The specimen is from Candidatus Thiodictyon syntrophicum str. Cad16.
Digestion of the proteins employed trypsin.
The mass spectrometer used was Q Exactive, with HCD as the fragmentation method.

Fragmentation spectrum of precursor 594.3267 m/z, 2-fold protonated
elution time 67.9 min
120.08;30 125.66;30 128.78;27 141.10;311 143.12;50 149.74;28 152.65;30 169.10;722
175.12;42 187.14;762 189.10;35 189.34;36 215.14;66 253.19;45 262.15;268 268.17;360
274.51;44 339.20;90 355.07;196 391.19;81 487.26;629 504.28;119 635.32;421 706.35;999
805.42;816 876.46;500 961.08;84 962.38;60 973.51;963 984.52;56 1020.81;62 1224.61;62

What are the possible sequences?
TLPAVAMLESR (99%)

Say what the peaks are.
int PA-CO: 141.10
int PA: 169.10
y1: 175.12
a2: 187.14
b2: 215.14
y2: 262.15
int PAV: 268.17
int PAVA: 339.20
y3: 391.19
y9²⁺: 487.26
y4: 504.28
y5: 635.32
y6: 706.35
y7: 805.42
y8: 876.46
y9: 973.51

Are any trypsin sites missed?
None present.

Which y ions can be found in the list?
y1, y2, y3, y4, y5, y6, y7, y8 and y9.